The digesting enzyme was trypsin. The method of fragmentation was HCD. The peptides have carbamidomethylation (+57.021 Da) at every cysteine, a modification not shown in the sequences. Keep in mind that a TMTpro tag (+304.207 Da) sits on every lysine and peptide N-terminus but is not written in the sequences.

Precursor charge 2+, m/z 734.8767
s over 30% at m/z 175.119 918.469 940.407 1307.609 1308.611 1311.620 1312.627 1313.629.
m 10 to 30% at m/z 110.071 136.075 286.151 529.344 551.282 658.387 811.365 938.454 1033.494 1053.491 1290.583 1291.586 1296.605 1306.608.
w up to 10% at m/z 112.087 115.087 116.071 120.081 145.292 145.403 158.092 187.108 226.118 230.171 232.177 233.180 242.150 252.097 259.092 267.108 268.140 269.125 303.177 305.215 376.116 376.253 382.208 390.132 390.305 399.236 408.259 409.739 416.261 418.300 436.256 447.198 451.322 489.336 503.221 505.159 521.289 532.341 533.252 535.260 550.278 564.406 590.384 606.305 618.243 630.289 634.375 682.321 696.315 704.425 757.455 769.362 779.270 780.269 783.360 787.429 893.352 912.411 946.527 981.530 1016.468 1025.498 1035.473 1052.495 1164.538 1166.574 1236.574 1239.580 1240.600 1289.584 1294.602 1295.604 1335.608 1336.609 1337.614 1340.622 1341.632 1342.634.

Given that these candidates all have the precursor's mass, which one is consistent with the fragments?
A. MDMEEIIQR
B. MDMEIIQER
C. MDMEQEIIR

Answer: A

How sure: 99%
Annotated peaks:
175.119 y1
303.177 y2
416.261 y3
529.344 y4
658.387 y5
787.429 y6
918.469 y7
1033.494 y8
436.256 b1
551.282 b2
682.321 b3
811.365 b4
940.407 b5
1053.491 b6
1166.574 b7
158.092 y1-NH3
286.151 y2-NH3
399.236 y3-NH3
1016.468 y8-NH3
1035.473 b6-H2O
408.259 a1
912.411 a5
1025.498 a6
376.116 DME internal
390.132 MEE internal
505.159 DMEE internal
112.087 immonium R-NH3
305.215 intact tag